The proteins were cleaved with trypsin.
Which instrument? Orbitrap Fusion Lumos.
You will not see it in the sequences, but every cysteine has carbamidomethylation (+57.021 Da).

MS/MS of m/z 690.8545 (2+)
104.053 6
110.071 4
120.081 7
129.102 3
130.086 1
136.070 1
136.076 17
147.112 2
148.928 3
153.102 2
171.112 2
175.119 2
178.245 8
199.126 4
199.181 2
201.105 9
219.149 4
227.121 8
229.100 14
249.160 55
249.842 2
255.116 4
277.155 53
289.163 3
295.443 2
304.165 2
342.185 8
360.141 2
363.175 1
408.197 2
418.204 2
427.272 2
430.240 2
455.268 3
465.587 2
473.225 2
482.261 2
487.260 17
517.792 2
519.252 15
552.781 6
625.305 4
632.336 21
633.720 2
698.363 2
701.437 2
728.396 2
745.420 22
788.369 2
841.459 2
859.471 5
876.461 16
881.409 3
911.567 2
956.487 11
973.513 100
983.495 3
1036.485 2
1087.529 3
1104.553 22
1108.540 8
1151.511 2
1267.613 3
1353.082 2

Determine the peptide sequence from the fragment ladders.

Precursor (2+) at m/z 690.8545: neutral mass 1379.694 Da.

y ladder from the C-terminus, baseline water + proton = 19.018:
y2 289.163: +270.145 = perhaps N + R (order unknown)
y3 418.204: +129.041 = E
y4 519.252: +101.048 = T
y5 632.336: +113.084 = L/I
y6 745.420: +113.084 = L/I
y7 876.461: +131.041 = M
y8 973.513: +97.052 = P
y9 1104.553: +131.040 = M
y10 1267.613: +163.060 = Y
Mass difference, last y ion to MH+: 113.09 = L/I

The b ladder begins at 1.007 (a proton) and is read from the N-terminus:
b2 277.155: +276.148 = perhaps L/I + Y (order unknown)
b3 408.197: +131.042 = M

From these steps alone: LYMPMLLTE[gap 270.145]. Each L may be isoleucine.

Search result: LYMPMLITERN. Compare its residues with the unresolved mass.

- RN: calculated 270.144, observed 270.145
Total: 1379.694 Da calculated, 1379.694 Da from the precursor.

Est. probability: 99%
Peak assignments: y(2) = 289.163; y(3) = 418.204; y(4) = 519.252; y(5) = 632.336; y(6) = 745.420; y(7) = 876.461; y(8) = 973.513; y(8)++ = 487.260; y(9) = 1104.553; y(9)++ = 552.781; y(10) = 1267.613; b(2) = 277.155; b(3) = 408.197; y(6)-NH3 = 728.396; y(8)-NH3 = 956.487; y(9)-NH3 = 1087.529; y(10)-H2O++ = 625.305; a(2) = 249.160; int MP-CO = 201.105; int MP = 229.100; int PML = 342.185; int MPM = 360.141; int PMLI = 455.268; int MPML = 473.225; Imm-M = 104.053; Imm-Y = 136.076
Apparently also in the isolation window: VFGAVATSWDTFYPHSER (3+, m/z 690.66): y(1) = 175.119; b(3) = 304.165; y(6) = 788.369; y(8) = 1036.485; y(9) = 1151.511